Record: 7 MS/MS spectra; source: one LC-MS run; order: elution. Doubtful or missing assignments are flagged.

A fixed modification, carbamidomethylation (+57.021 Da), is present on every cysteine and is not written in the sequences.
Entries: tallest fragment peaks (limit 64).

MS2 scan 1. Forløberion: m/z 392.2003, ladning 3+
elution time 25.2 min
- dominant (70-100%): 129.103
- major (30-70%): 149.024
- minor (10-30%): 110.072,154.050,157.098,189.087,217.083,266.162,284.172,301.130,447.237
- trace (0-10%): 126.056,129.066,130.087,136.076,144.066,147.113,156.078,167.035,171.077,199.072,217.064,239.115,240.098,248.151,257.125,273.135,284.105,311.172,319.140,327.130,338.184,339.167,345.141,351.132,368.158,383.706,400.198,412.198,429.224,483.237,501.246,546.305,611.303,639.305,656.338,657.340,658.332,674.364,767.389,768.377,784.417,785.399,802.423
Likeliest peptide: GVSEQQVYHK, probability 99%
Mods: none
Precursor error: +1.0 ppm
Protein match: Poly(A)-specific ribonuclease PNLDC1 (PNLDC1, Q8NA58)
Residues: 432-441
Neutral mass: 1173.579 Da
Interpreted peaks: 110.072 (Imm-H), 129.103 (a2), 130.087 (y1-NH3), 136.076 (Imm-Y), 147.113 (y1), 157.098 (b2), 189.087 (SE-CO internal), 199.072 (SE-H2O internal), 217.083 (SE internal), 257.125 (QQ internal), 266.162 (y2-H2O), 273.135 (YH-CO internal), 284.172 (y2), 301.130 (YH internal), 327.130 (SEQ-H2O internal), 345.141 (SEQ internal), 400.198 (VYH internal), 429.224 (y3-H2O), 447.237 (y3), 546.305 (y4), 657.340 (y5-NH3), 674.364 (y5), 785.399 (y6-NH3), 802.423 (y6)

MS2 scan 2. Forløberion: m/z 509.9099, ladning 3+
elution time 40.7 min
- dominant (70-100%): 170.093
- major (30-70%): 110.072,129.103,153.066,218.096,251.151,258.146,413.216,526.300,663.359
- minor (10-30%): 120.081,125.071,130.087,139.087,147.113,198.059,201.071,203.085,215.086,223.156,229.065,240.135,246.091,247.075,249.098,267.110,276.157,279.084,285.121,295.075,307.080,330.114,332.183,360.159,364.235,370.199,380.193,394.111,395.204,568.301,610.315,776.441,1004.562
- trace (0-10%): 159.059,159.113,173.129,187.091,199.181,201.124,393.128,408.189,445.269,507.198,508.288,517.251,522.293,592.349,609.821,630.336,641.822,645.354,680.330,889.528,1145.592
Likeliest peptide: NMM[+15.9949]MDLLHLHEK, probability 98%
Mods: oxidation on M3
Precursor error: +2.3 ppm
Protein match: Poly(A)-specific ribonuclease PNLDC1 (PNLDC1, Q8NA58)
Residues: 256-267
Neutral mass: 1526.708 Da
Interpreted peaks: 110.072 (Imm-H), 129.103 (y1-H2O), 130.087 (y1-NH3), 147.113 (y1), 218.096 (a2), 223.156 (LH-CO internal), 229.065 (b2-NH3), 246.091 (b2), 247.075 (MD internal), 249.098 (HE-H2O internal), 251.151 (LH internal), 258.146 (y2-H2O), 267.110 (HE internal), 276.157 (y2), 279.084 (MM[+15.9949] internal), 332.183 (y5^2), 360.159 (MDL internal), 364.235 (LLH internal), 380.193 (LHE internal), 393.128 (b3), 394.111 (M[+15.9949]MD internal), 395.204 (y3-H2O), 413.216 (y3), 445.269 (y7^2), 507.198 (M[+15.9949]MDL internal), 508.288 (y4-H2O), 517.251 (HLHE internal), 526.300 (y4), 568.301 (y9^2), 609.821 (y10-CH4SO^2), 641.822 (y10^2), 645.354 (y5-H2O), 663.359 (y5), 776.441 (y6), 889.528 (y7), 1004.562 (y8)

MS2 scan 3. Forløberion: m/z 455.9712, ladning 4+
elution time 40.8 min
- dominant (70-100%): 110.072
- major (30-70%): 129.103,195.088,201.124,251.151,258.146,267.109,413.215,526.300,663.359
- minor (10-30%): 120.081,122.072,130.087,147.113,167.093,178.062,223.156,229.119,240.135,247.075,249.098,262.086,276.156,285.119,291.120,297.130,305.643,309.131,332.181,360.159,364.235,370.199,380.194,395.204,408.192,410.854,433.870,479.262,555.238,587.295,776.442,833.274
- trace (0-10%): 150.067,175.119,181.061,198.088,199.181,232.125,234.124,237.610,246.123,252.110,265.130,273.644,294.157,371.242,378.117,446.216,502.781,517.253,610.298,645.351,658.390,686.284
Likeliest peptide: VGHNM[+15.9949]MMDLLHLHEK, probability 75%; alternatively VGHNMM[+15.9949]MDLLHLHEK, probability 15%; alternatively VGHNMMM[+15.9949]DLLHLHEK, probability 5%
Protein match: Poly(A)-specific ribonuclease PNLDC1 (PNLDC1, Q8NA58)
Residues: 253-267
Neutral mass: 1819.856 Da
Interpreted peaks, taking the likeliest candidate: 110.072 (Imm-H), 129.103 (a2), 130.087 (y1-NH3), 147.113 (y1), 167.093 (GH-CO internal), 195.088 (GH internal), 201.124 (DL-CO internal), 223.156 (LH-CO internal), 229.119 (DL internal), 247.075 (MD internal), 249.098 (HE-H2O internal), 251.151 (LH internal), 252.110 (HN internal), 258.146 (y2-H2O), 262.086 (NM[+15.9949] internal), 267.109 (HE internal), 276.156 (y2), 294.157 (b3), 309.131 (GHN internal), 332.181 (y5^2), 360.159 (MDL internal), 364.235 (LLH internal), 378.117 (MMD internal), 380.194 (LHE internal), 395.204 (y3-H2O), 413.215 (y3), 479.262 (DLLH internal), 502.781 (y8^2), 517.253 (HLHE internal), 526.300 (y4), 555.238 (b5), 645.351 (y5-H2O), 663.359 (y5), 776.442 (y6)

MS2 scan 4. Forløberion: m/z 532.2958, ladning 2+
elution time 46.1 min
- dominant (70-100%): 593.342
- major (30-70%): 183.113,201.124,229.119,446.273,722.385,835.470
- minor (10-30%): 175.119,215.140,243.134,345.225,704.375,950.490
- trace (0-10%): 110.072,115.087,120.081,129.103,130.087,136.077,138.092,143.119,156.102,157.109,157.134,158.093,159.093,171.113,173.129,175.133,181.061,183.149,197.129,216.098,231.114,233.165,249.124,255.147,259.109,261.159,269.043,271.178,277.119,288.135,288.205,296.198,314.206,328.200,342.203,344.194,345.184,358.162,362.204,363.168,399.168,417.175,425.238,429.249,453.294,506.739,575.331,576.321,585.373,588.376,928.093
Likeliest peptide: LDIEFTGLR, probability 99%
Mods: none
Precursor error: +5.7 ppm
Protein match: Poly(A)-specific ribonuclease PNLDC1 (PNLDC1, Q8NA58)
Residues: 16-24
Neutral mass: 1062.577 Da
Interpreted peaks: 120.081 (Imm-F), 143.119 (GL-CO internal), 157.109 (y1-H2O), 158.093 (y1-NH3), 171.113 (GL internal), 175.119 (y1), 201.124 (a2), 215.140 (IE-CO internal), 229.119 (b2), 231.114 (FT-H2O internal), 243.134 (IE internal), 249.124 (FT internal), 259.109 (EF-H2O internal), 271.178 (y2-NH3), 277.119 (EF internal), 288.205 (y2), 314.206 (a3), 328.200 (y3-NH3), 342.203 (b3), 345.225 (y3), 358.162 (DIE internal), 429.249 (y4-NH3), 446.273 (y4), 575.331 (y5-H2O), 576.321 (y5-NH3), 593.342 (y5), 704.375 (y6-H2O), 722.385 (y6), 835.470 (y7), 950.490 (y8)

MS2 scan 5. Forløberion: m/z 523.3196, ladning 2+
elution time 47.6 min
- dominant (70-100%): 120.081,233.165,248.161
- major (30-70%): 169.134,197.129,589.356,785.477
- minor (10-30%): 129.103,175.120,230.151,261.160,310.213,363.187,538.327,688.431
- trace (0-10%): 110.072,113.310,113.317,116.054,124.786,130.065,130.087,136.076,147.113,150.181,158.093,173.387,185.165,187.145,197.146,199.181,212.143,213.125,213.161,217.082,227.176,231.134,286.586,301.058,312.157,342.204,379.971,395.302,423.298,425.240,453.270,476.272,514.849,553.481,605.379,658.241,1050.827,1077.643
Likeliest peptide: LFPVLIDTK, probability 99%
Mods: none
Precursor error: +2.6 ppm
Protein match: Poly(A)-specific ribonuclease PNLDC1 (PNLDC1, Q8NA58)
Residues: 286-294
Neutral mass: 1044.625 Da
Interpreted peaks: 120.081 (Imm-F), 129.103 (y1-H2O), 130.087 (y1-NH3), 147.113 (y1), 169.134 (PV-CO internal), 185.165 (VL-CO internal), 197.129 (PV internal), 199.181 (LI-CO internal), 213.161 (VL internal), 217.082 (DT internal), 227.176 (LI internal), 230.151 (y2-H2O), 231.134 (y2-NH3), 233.165 (a2), 248.161 (y2), 261.160 (b2), 310.213 (PVL internal), 342.204 (LID internal), 363.187 (y3), 423.298 (PVLI internal), 476.272 (y4), 538.327 (PVLID internal), 589.356 (y5), 688.431 (y6), 785.477 (y7)

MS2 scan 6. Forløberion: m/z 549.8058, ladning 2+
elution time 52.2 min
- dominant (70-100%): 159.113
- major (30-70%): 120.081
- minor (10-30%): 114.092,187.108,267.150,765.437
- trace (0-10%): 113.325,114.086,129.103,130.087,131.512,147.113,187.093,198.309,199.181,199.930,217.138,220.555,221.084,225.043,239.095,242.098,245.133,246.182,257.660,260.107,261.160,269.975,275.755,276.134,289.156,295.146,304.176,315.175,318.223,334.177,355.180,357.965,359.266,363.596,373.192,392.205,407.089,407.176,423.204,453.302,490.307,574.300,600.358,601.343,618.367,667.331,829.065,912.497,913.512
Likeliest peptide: SVFFQMLVK, probability 99%
Mods: none
Precursor error: +2.5 ppm
Protein match: Poly(A)-specific ribonuclease PNLDC1 (PNLDC1, Q8NA58)
Residues: 239-247
Neutral mass: 1097.597 Da
Interpreted peaks: 120.081 (Imm-F), 129.103 (y1-H2O), 130.087 (y1-NH3), 147.113 (y1), 159.113 (a2), 187.108 (b2), 217.138 (ML-CO internal), 245.133 (ML internal), 246.182 (y2), 260.107 (QM internal), 267.150 (FF-CO internal), 276.134 (FQ internal), 295.146 (FF internal), 334.177 (b3), 359.266 (y3), 373.192 (QML internal), 407.176 (FQM internal), 423.204 (FFQ internal), 490.307 (y4), 601.343 (y5-NH3), 618.367 (y5), 765.437 (y6), 912.497 (y7)

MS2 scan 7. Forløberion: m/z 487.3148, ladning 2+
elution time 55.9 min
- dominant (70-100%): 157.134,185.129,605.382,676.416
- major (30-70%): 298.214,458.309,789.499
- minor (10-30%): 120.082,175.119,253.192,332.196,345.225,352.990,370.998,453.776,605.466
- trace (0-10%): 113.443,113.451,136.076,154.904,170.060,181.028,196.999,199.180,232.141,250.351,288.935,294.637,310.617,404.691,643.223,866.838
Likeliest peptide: ALLAFILGR, probability 99%
Mods: none
Precursor error: +3.1 ppm
Protein match: Poly(A)-specific ribonuclease PNLDC1 (PNLDC1, Q8NA58)
Residues: 509-517
Neutral mass: 972.615 Da
Interpreted peaks: 120.082 (Imm-F), 157.134 (a2), 175.119 (y1), 185.129 (b2), 232.141 (y2), 298.214 (b3), 332.196 (LAF internal), 345.225 (y3), 458.309 (y4), 605.382 (y5), 676.416 (y6), 789.499 (y7)

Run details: The sample is from Homo sapiens. The data were collected using HCD fragmentation.